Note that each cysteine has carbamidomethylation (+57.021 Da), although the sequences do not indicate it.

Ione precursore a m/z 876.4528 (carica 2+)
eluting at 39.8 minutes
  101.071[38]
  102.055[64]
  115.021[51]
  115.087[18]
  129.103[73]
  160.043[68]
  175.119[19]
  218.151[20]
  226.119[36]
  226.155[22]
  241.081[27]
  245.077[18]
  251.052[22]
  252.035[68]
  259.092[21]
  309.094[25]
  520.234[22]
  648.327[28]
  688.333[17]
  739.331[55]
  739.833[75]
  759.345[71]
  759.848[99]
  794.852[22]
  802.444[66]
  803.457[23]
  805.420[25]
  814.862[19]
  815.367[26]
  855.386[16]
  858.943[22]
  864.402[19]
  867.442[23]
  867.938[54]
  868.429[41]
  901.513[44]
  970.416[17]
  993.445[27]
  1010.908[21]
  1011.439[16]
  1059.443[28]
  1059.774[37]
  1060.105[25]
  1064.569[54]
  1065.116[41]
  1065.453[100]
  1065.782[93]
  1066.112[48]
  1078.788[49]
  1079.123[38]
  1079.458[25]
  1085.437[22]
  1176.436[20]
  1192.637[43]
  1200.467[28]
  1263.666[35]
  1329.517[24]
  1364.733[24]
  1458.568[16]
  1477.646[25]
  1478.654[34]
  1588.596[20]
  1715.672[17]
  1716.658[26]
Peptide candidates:
1) AAGSTTAQYVGEKAAQAK 90%
Calculated monoisotopic mass: 1750.8850 Da
Mass error: +3.5 ppm
Intensity explained: 26%
Cleavages seen: 8 of 17
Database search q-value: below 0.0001
Measured neutral mass: 1750.891 Da
Order not fixed by the main ion series: G3-T5, G11-Q16, A17-K18
Assignments:
129.103,y1-18
802.444,y8
102.055,E immonium
867.938,precursor-17^2+
1064.569,y10
901.513,y9
1192.637,y11
101.071,Q immonium
1263.666,y12
805.420,y16^2+
1364.733,y13
867.442,precursor-18^2+
218.151,y2
115.087,a2
688.333,b8

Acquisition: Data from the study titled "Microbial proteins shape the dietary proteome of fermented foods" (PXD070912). Conditions of this sample: material: tempeh; extract: SDS lysate, S-Trap tryptic peptides. Digestion was done with trypsin. MS instrument: Orbitrap Exploris 480 | fragmentation: HCD.